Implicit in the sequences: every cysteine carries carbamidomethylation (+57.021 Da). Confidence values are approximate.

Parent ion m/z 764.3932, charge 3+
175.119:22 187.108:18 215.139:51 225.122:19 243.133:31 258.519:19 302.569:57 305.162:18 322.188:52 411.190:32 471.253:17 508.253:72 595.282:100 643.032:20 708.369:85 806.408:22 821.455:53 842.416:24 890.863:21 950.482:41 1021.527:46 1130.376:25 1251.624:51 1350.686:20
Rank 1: ELADLGATAVVTEAELLSGEFR, highly likely, 90%
Error: -5.0 ppm
Backbone bonds with an ion: 12 of 21
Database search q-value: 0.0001
Source protein: enoyl-[acyl-carrier-protein] reductase (ASPBRDRAFT_28319, A0A1L9UUG7)
Position in protein: 263-284
Matched peaks: y(5) at 595.28 | y(6) at 708.37 | y(4) at 508.25 | y(7) at 821.46 | y(2) at 322.19 | y(11) at 1251.62 | a(2) at 215.14 | y(9) at 1021.53 | y(8) at 950.48 | b(4)-18 at 411.19 | b(2) at 243.13 | b(9) at 842.42 | y(1) at 175.12 | y(12) at 1350.69 | b(2)-18 at 225.12 | y(2)-17 at 305.16

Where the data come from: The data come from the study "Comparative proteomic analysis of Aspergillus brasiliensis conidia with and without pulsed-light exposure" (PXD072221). The sample was obtained from Aspergillus brasiliensis CBS 101740. The sample: strain: CBS 101740; material: conidia; treatment: pulsed light; dose: 1.24 J/cm2. The peptides come from proteins digested with trypsin. Instrument: Q Exactive HF.